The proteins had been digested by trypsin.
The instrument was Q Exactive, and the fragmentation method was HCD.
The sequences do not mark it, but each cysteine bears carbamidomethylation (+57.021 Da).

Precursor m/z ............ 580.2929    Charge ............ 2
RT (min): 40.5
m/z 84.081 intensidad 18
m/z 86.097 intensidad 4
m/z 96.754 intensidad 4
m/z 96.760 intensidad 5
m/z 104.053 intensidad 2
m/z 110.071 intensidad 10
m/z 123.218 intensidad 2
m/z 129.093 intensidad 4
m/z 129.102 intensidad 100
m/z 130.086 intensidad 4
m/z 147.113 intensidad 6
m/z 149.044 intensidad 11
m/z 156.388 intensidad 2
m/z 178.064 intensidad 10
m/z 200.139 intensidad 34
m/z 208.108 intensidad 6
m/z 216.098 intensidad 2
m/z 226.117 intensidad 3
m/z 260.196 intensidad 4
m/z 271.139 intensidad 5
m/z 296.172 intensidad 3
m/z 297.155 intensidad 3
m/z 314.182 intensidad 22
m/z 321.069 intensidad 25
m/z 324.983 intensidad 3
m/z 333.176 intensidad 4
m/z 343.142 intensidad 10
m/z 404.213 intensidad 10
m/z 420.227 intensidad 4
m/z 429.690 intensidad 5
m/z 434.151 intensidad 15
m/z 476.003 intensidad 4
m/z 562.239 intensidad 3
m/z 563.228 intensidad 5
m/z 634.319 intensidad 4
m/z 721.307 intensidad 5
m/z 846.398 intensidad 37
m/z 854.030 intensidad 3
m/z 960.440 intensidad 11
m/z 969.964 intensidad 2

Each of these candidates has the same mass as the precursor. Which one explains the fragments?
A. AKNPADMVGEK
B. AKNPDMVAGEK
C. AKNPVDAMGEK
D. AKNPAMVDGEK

Answer: B
A count of matched b and y ions gives 6 for A, 8 for B, 6 for C and 6 for D.

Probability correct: 99%
Matched peaks:
mz,ion
147.11,y1
333.18,y3
404.21,y4
634.32,y6
846.40,y8
960.44,y9
200.14,b2
314.18,b3
129.10,y1-H2O
130.09,y1-NH3
296.17,b3-H2O
297.16,b3-NH3
84.08,imm(K-NH3)
104.05,imm(M)